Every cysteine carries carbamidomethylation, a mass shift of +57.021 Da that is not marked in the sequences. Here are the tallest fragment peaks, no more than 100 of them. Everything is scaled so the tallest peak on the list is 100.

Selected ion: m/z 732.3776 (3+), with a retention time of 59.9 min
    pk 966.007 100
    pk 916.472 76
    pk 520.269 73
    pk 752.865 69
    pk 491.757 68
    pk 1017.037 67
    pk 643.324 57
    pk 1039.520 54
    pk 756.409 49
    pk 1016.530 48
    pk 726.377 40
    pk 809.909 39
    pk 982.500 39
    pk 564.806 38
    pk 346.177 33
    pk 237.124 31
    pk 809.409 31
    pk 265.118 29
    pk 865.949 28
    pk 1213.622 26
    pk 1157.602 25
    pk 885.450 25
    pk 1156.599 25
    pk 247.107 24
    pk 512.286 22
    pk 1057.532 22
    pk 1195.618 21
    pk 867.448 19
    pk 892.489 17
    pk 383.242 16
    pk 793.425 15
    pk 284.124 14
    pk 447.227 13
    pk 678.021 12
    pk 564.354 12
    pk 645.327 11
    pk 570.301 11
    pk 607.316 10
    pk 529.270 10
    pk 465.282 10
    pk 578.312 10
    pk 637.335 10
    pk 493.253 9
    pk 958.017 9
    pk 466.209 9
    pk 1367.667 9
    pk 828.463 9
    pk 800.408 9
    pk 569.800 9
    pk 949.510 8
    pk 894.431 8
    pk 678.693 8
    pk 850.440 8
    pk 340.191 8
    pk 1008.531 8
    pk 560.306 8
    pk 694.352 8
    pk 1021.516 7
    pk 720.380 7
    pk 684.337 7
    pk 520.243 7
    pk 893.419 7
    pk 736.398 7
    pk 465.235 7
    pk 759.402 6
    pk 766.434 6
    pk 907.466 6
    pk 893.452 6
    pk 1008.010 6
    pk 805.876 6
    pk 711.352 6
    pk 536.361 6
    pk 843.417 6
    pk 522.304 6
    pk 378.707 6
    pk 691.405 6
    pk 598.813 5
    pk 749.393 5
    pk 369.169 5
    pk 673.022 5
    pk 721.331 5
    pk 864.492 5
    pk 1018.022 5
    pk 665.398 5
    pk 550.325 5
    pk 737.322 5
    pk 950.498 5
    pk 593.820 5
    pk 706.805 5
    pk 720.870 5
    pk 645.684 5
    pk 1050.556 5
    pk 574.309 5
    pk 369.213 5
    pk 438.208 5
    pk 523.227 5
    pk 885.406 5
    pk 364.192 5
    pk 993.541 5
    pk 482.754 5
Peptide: YTVTLIHGDGVGPELMEHVK (99%)
PTMs: none; Formula: C98H155N25O30S; Cleavages seen: 16 of 19
Matched peaks: y18(2+) 966.007 | y17(2+) 916.472 | y9(2+) 520.269 | y14(2+) 752.865 | y8(2+) 491.757 | y19(2+) isotope 1017.037 | y5 643.324 | y9 1039.520 | y6 756.409 | y19(2+) 1016.530 | precursor-H2O(3+) 726.377 | y15(2+) isotope 809.909 | y8 982.500 | b3-H2O 346.177 | a2 237.124 | y15(2+) 809.409 | b2 265.118 | y16(2+) 865.949 | b12 1213.622 | b11 isotope 1157.602 | y7 885.450 | b11 1156.599 | b2-H2O 247.107 | y4 512.286 | b10 1057.532 | y11 1195.618 | y7-H2O 867.448 | y3 383.242 | int. GPE 284.124 | b4-H2O 447.227 | y19(3+) 678.021 | y10(2+) isotope 570.301 | b12(2+) 607.316 | b10(2+) 529.270 | int. TLIH 465.282 | y13 1367.667 | b7 828.463 | y15-H2O(2+) 800.408 | y10(2+) 569.800 | b5-H2O 560.306 | y9-H2O 1021.516 | y13(2+) 684.337 | b4 465.235 | y17-H2O(2+) 907.466 | y19-NH3(2+) 1008.010 | b14-H2O(2+) 711.352 | y6(2+) 378.707 | b6 691.405 | y8-H2O(2+) 482.754

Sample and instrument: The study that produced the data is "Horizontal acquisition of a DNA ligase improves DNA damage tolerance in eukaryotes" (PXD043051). Biological source: Adineta vaga. Conditions of this sample: material: whole animal soluble protein extract. The proteins underwent trypsin digestion. The peptides were measured on timsTOF Pro.